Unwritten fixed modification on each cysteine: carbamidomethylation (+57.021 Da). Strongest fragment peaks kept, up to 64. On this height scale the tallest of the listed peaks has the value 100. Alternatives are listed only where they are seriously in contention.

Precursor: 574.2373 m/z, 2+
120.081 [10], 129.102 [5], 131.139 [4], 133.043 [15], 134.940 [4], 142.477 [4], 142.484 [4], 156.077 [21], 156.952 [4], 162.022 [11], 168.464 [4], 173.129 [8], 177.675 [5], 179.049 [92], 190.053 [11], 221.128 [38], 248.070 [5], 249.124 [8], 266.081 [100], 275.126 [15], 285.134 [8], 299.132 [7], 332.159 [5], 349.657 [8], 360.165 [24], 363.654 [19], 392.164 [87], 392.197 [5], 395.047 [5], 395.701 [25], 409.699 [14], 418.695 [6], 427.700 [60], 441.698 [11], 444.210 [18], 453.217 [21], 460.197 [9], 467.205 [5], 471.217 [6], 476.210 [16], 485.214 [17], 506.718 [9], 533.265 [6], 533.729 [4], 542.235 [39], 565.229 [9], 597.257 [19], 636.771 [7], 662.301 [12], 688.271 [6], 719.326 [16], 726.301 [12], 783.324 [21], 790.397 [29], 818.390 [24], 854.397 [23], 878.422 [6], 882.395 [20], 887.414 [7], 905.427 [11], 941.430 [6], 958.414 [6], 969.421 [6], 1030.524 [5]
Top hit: (ac)-M(ox)NRHEGVSC
ID confidence: firm, 99%
Calculated monoisotopic mass: 1146.4546 Da
Precursor error: +4.7 ppm
Share of listed intensity explained: 59%
Cleavages seen: 7 of 8
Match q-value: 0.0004
From protein: RING-type E3 ubiquitin transferase (LOC113499596, A0A7E5W6Q4)
Position in protein: 1-9
Species: Trichoplusia ni
Peak identities: 179.049 is y1, 266.081 is y2, 688.271 is y6, 958.414 is y8, 190.053 is b1, 460.197 is b3, 597.257 is b4, 299.132 is b4(2+), 726.301 is b5, 363.654 is b5(2+), 783.324 is b6, 392.164 is b6(2+), 882.395 is b7, 441.698 is b7(2+), 969.421 is b8, 485.214 is b8(2+), 248.070 is y2-H2O, 662.301 is b5-CH4SO, 719.326 is b6-CH4SO, 818.390 is b7-CH4SO, 905.427 is b8-CH4SO, 476.210 is b8-H2O(2+), 854.397 is a7, 941.430 is a8, 542.235 is precursor-CH4SO(2+), 565.229 is precursor-H2O(2+), 133.043 is immonium C(cam)

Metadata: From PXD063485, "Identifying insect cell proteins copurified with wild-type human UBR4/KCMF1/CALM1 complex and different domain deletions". Sample organism: Trichoplusia ni. Digestion enzyme: Asp-N. Fragmentation by HCD; spectra measured on Orbitrap Exploris 480.